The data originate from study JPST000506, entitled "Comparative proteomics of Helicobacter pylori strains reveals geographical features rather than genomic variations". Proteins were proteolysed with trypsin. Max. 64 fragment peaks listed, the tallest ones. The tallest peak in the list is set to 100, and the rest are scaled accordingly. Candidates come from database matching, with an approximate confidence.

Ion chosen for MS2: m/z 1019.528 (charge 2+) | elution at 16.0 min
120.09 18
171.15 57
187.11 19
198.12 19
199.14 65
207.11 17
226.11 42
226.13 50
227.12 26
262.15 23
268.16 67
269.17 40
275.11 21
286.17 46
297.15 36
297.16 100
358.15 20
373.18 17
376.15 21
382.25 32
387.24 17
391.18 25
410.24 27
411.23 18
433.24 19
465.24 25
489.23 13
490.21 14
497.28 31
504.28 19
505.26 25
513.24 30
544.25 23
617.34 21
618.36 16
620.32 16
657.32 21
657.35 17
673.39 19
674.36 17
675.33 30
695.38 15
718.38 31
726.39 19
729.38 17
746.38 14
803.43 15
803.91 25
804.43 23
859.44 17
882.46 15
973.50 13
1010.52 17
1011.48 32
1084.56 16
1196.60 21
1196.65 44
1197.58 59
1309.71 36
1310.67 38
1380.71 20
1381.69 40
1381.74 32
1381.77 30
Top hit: VVSFPQALSVEYTLLEDK 0.90
Chemical formula: C94H148N20O30; Monoisotopic mass: 2037.0670 Da; Backbone bonds with an ion: 8 of 17; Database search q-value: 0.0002; Order not shown by the fragments: P5-Q6, S9-V10, E11-L15, E16-K18
Interpreted peaks: 171.15 a2 | 199.14 b2 | 268.16 b3-18 | 286.17 b3 | 297.16 internal PQA | 373.18 y3-18 | 391.18 y3 | 410.24 internal PQAL | 433.24 b4 | 729.38 b7 | 746.38 y13-17^2 | 803.43 y14^2 | 1010.52 y8 | 1196.60 y10 | 1309.71 y11 | 1380.71 y12